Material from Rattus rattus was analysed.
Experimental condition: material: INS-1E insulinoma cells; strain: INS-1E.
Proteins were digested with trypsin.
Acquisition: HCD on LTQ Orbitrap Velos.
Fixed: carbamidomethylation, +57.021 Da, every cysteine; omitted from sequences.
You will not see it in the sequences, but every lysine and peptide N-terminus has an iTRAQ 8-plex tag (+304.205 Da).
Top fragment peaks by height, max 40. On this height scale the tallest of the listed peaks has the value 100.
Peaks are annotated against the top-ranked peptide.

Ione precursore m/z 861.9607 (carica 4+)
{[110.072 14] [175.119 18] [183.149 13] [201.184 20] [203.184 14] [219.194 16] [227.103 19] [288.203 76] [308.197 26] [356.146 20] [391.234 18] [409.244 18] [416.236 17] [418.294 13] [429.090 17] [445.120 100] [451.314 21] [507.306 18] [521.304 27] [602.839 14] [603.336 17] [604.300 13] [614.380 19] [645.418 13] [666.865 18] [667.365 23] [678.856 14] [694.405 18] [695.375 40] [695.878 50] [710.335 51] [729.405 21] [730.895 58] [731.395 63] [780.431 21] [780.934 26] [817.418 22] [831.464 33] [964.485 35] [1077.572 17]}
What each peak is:
mz,ion
175.12,y1 +R
288.20,y2 +I
604.30,y5 +NSD
817.42,y7 +NV
964.49,y8 +F
1077.57,y9 +L
418.29,b1 +L
694.41,b3 +FE
831.46,b4 +H
416.24,b4^2+
521.30,b6^2+ +PL
602.84,b7^2+ +Y
666.87,b8^2+ +Q
695.38,b9^2+ +G
730.90,b10^2+ +A
780.43,b11^2+ +V
308.20,int PPL
409.24,int PPLT
110.07,H immonium
603.34,b7^2+ 13C
667.37,b8^2+ 13C
695.88,b9^2+ 13C
731.40,b10^2+ 13C
780.93,b11^2+ 13C
Suggested sequence: LFEHPLYQGAVPPLTEGDVLFNVNSDIR, confident
Modified residues: only the fixed ones
Formula: C151[13C]7H242N39[15N]O46
Precursor mass error: +3.0 ppm
Intensity explained: 63%
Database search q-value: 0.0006
Protein: FAM20C (Fam20c, B1WBN7)